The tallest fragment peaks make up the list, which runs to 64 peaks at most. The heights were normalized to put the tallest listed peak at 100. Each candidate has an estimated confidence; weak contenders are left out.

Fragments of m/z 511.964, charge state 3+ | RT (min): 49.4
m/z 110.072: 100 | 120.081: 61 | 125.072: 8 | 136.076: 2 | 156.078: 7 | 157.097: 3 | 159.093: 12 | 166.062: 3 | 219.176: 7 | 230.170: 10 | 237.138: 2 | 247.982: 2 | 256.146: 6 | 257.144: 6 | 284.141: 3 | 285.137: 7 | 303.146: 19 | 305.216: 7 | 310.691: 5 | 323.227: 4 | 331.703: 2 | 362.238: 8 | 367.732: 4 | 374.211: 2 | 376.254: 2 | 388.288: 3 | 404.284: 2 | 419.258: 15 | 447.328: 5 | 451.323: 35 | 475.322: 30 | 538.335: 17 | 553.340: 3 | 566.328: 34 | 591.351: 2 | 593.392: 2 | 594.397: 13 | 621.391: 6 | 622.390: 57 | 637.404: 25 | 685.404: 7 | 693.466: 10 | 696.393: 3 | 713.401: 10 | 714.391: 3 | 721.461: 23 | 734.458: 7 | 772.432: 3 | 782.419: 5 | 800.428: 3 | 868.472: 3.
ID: (+304.21)-GGFFSPWK(+304.21) [99%]
Calculated monoisotopic mass: 1532.8637 Da | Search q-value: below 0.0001 | Precursor neutral mass: 1532.870 Da
Interpreted peaks: y1 at 451.323, y2 at 637.404, y3 at 734.458, y3²⁺ at 367.732, b1 at 362.238, b2 at 419.258, b3 at 566.328, b4 at 713.401, b5 at 800.428, y2-NH3²⁺ at 310.691, b5-H2O at 782.419, a3 at 538.335, a4 at 685.404, a5 at 772.432, imm. F at 120.081, imm. W at 159.093, whole tag at 305.216

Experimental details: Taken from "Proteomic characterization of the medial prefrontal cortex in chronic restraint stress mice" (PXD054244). Derived from Mus musculus. The sample: material: medial prefrontal cortex. The peptides come from proteins digested with trypsin. Instrument for these spectra: Orbitrap Fusion Lumos.